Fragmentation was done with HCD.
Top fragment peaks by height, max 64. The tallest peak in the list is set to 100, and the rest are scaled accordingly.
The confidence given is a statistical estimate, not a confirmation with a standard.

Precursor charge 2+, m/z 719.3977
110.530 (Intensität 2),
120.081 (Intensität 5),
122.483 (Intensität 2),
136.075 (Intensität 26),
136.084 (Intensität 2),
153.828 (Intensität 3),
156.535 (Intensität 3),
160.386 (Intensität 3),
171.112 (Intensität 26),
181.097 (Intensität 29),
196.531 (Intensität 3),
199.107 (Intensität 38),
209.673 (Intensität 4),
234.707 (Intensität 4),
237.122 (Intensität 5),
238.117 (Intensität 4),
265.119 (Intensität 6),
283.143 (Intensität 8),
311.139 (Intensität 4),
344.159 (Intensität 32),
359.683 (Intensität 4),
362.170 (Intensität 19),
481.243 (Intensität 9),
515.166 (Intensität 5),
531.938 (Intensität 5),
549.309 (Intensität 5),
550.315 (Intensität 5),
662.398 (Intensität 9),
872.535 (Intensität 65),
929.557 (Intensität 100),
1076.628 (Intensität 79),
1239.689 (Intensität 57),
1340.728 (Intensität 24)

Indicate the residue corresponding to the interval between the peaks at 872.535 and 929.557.
The gap equals 57.022 and corresponds to glycine (G), which has a residue mass of 57.021.

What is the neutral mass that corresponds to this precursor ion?
M = (m/z − 1.00728) × 2 = 1436.781 Da.

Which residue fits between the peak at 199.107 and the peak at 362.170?
Measured gap 163.063 versus residue mass 163.063: a match to tyrosine (Y).

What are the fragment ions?
- immonium F, 120.081
- immonium Y, 136.075
- a2, 171.112
- b2-H2O, 181.097
- b2, 199.107
- TY-CO internal, 237.122
- TY internal, 265.119
- YF-CO internal, 283.143
- YF internal, 311.139
- b3-H2O, 344.159
- b3, 362.170
- y4, 549.309
- y5, 662.398
- y7, 872.535
- y8, 929.557
- y9, 1076.628
- y10, 1239.689
- y11, 1340.728

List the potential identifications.
PTYFGPILNFLR
Est. probability: 99%

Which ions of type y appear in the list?
y4, y5, y7, y8, y9, y10 and y11.